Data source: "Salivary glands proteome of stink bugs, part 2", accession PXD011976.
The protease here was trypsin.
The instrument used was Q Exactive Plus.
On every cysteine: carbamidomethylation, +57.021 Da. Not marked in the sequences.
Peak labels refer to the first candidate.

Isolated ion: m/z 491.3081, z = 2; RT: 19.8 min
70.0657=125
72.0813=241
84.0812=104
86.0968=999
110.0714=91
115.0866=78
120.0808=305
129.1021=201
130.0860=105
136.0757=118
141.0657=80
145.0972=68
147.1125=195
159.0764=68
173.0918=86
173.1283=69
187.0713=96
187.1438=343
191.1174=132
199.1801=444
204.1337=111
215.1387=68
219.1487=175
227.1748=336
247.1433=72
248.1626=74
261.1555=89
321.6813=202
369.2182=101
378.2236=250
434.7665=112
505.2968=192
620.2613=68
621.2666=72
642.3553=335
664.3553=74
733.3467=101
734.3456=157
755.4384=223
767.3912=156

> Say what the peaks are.
- 72.08: imm V
- 84.08: imm K-NH3
- 86.10: imm L/I
- 110.07: imm H
- 129.10: y1-H2O+
- 130.09: y1-NH3+
- 141.07: internal TG-H2O
- 147.11: y1+
- 159.08: internal TG
- 199.18: a2+
- 227.17: b2+
- 248.16: y2+
- 321.68: y6++
- 369.22: y7-H2O++
- 378.22: y7++
- 434.77: y8++
- 505.30: y5+
- 642.36: y6+
- 755.44: y7+

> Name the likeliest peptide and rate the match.
LLIHTGVTK (confidence 99%)

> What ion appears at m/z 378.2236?
The signal at m/z 378.2236 corresponds to y7++, namely the last 7 residues (IHTGVTK), charge 2+.